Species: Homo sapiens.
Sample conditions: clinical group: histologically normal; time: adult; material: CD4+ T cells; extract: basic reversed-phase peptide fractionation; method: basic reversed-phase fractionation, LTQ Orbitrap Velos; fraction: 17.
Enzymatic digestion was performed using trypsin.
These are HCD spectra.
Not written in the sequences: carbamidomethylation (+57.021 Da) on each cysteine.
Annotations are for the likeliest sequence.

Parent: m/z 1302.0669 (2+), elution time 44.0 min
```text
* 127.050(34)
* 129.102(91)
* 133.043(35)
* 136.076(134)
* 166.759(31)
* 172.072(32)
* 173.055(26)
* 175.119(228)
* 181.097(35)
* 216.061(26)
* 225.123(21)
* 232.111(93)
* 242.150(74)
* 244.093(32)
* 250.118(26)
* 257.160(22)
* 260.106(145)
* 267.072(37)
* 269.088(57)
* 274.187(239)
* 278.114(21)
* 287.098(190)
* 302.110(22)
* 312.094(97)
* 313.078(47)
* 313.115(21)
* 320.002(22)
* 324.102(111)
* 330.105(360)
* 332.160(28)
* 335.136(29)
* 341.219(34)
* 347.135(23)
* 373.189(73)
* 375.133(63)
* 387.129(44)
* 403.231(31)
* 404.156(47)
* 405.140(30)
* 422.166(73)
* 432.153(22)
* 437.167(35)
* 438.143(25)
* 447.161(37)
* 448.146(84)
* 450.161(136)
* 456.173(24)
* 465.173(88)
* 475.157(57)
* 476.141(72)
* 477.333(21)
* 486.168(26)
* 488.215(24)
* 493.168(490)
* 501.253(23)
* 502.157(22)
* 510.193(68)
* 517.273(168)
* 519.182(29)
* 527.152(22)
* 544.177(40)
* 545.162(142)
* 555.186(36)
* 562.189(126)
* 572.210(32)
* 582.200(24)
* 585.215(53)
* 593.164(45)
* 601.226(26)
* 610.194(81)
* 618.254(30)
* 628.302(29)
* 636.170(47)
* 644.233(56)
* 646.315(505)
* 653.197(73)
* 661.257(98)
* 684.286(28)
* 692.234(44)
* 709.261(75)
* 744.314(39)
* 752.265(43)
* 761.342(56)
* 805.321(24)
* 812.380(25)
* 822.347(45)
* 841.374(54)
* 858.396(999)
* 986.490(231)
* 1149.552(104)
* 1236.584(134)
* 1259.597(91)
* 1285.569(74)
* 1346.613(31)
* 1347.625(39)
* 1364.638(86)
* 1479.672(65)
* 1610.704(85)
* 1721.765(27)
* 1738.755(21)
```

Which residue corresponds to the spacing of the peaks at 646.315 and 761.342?
The residue matching the gap of 115.027 is aspartate (D), residue mass 115.027.

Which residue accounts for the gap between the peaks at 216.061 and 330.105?
Peak-to-peak difference 114.044; matches asparagine (N), residue mass 114.043.

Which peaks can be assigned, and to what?
- y1 +R, 175.119
- y2 +V, 274.187
- y3 +E, 403.231
- y4 +N, 517.273
- y5 +E, 646.315
- y6 +D, 761.342
- y7 +P, 858.396
- y8 +K, 986.490
- y9 +Y, 1149.552
- y10 +S, 1236.584
- y11 +Q, 1364.638
- y12 +D, 1479.672
- y13 +M, 1610.704
- y14 +Q, 1738.755
- b2 +(carb)-N(deam)G, 216.061
- b3 +N, 330.105
- b4 +Y, 493.168
- b5 +C, 653.197
- b6 +V, 752.265
- y2-NH3, 257.160
- y5-H2O, 628.302
- y6-NH3, 744.314
- y7-NH3, 841.374
- y11-NH3, 1347.625
- b3-H2O, 312.094
- b3-NH3, 313.078
- b4-H2O, 475.157
- b4-NH3, 476.141
- b5-NH3, 636.170
- a3, 302.110
- a4, 465.173
- internal-GN, 172.072
- internal-CV-CO, 232.111
- internal-LQ, 242.150
- internal-DQ, 244.093
- internal-NY-CO, 250.118
- internal-CV, 260.106
- internal-NY, 278.114
- internal-YC, 324.102
- internal-GNY, 335.136
- internal-VLQ, 341.219
- internal-CVL, 373.189
- internal-QMD, 375.133
- internal-NYC, 438.143
- internal-PDEN, 456.173
- internal-LQMD, 488.215
- internal-CVLQ, 501.253
- internal-PDENE, 585.215
- internal-PDENEV, 684.286
- C(cam) immonium, 133.043
- Y immonium, 136.076

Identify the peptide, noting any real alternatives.
(carb)-N(deam)GNYCVLQMDQSYKPDENEVR (90%) or (carb)-NGN(deam)YCVLQMDQSYKPDENEVR (5%)
Positional isomers that this scan does not fully resolve.

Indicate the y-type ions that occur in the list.
y1, y2, y3, y4, y5, y6, y7, y8, y9, y10, y11, y12, y13 and y14.

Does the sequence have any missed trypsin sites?
Missed sites: 0.

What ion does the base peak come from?
Ion y7 is the peak at m/z 858.396: the last 7 residues (PDENEVR), charge 1+.

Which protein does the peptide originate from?
Bifunctional purine biosynthesis protein ATIC (ATIC, P31939), residues 359 to 379.